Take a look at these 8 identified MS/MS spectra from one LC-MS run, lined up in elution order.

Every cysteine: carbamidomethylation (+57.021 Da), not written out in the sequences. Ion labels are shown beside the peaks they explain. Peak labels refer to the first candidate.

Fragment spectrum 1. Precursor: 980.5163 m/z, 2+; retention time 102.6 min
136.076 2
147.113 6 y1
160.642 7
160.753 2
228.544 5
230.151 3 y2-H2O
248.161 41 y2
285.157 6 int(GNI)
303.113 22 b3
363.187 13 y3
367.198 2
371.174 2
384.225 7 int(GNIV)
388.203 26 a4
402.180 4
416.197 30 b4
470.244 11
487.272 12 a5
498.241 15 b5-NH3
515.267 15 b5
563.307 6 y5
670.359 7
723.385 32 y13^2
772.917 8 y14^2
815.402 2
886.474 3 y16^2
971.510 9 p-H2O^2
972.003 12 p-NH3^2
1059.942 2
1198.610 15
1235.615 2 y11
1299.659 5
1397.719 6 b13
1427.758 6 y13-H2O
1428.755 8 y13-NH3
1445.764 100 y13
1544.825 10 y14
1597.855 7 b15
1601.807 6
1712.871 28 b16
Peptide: MGNIVPLNSSREVTVDTK (prob. 0.99)

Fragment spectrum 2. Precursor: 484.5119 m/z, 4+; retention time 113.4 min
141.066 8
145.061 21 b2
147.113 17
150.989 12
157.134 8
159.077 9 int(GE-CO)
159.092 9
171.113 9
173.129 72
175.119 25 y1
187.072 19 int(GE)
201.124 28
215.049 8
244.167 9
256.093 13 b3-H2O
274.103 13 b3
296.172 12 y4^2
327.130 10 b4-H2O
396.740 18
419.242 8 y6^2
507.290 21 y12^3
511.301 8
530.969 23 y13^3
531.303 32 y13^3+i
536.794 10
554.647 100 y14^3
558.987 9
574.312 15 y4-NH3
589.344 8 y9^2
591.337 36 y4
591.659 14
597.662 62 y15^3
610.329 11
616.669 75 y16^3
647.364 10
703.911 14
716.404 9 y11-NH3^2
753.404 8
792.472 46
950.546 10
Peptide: SGEAAARDIVQFVPYRR (prob. 0.99)

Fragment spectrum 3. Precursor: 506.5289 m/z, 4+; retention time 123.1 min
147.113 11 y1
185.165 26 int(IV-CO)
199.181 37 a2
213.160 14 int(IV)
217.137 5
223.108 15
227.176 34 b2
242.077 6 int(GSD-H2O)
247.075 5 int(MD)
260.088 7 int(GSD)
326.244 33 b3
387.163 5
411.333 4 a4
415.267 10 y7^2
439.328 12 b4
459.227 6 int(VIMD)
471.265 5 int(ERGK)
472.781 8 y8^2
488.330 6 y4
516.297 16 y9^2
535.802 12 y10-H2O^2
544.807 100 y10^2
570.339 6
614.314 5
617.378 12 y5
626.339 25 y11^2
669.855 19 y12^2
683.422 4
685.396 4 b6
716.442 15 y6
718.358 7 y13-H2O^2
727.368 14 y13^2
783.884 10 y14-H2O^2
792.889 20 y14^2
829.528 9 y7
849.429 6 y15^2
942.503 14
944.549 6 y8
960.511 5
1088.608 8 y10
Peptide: IIVIMDSYGSDLVERGKK (prob. 0.99)

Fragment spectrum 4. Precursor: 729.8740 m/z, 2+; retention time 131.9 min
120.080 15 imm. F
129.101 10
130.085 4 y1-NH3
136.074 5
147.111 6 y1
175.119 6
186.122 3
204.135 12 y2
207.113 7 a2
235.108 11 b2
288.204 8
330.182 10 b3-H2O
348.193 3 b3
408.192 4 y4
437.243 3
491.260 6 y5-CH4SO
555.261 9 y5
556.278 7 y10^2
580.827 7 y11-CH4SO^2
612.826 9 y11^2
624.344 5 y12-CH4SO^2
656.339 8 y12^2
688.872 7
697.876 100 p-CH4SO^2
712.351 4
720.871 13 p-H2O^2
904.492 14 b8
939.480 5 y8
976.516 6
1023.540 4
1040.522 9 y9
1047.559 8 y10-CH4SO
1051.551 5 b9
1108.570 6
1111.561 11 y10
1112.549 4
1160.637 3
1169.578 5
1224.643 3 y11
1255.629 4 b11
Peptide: FSIATLRDFGM(ox)GK (prob. 0.99)

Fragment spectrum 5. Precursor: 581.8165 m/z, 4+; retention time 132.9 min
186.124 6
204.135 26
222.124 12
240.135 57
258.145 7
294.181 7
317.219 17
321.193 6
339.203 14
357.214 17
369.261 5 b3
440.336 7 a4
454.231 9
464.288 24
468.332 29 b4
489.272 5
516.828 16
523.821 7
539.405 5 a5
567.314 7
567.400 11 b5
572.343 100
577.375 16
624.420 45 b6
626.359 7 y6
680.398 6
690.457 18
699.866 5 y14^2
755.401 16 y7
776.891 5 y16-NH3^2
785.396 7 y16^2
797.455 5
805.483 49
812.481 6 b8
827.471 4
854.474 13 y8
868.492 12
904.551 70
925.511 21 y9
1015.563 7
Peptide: RVLVVGMGNSGTDIAVEASHLAK (prob. 0.99)
Likely also present: EKVDLLFLGK (2+), giving 204.135: y2, 258.145: b2, 317.219: y3, 357.214: b3, 464.288: y4, 577.375: y5, 690.457: y6, 805.483: y7, 904.551: y8

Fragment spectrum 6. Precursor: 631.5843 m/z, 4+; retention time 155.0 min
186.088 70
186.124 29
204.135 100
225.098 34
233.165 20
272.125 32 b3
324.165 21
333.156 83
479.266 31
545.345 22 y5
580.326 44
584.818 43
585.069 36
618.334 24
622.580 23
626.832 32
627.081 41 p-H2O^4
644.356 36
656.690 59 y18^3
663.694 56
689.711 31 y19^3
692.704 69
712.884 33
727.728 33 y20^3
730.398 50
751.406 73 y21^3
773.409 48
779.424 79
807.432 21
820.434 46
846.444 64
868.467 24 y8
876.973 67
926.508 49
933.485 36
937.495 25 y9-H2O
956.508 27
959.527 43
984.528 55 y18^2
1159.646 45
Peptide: DGVANVSIEDRVISLSGEHSIIGR (prob. 0.90)

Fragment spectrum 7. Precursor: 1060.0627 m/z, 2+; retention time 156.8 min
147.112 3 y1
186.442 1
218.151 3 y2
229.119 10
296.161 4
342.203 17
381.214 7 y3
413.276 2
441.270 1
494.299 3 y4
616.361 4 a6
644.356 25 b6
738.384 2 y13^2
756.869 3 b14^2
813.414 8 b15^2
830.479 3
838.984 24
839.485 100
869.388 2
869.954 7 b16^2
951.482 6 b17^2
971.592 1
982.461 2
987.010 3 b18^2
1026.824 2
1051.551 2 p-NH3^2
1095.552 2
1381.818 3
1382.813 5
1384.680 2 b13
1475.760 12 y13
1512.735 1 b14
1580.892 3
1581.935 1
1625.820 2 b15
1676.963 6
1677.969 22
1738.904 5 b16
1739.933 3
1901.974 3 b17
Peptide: SRMGLVPPGTQMEQLLYAK (prob. 0.90)

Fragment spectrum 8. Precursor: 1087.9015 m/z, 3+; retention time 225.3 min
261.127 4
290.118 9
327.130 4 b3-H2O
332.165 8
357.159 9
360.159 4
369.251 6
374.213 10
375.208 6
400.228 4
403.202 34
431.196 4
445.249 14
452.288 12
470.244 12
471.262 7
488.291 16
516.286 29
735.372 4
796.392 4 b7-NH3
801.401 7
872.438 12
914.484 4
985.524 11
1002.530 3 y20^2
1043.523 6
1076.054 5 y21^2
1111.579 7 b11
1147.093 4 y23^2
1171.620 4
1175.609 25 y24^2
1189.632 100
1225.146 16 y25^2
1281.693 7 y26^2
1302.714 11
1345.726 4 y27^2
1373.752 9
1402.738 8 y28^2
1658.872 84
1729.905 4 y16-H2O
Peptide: ENTLNQLVGAAFGAAGQRCMALSTAILVGEAK (prob. 0.90)
Likely also present: ILM(ox)AAPGMAIPPFIMNTLEK (2+), giving 374.213: b3, 445.249: b4, 516.286: b5, 735.372: y6, 801.401: b8, 872.438: b9, 985.524: b10, 1189.632: y10, 1302.714: y11, 1373.752: y12, 1658.872: y15

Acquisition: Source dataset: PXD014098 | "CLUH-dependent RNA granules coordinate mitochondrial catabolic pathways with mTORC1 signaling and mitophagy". The origin of the sample is Mus musculus. Proteins were subjected to digestion with trypsin. Fragmentation: HCD; instrument: Q Exactive.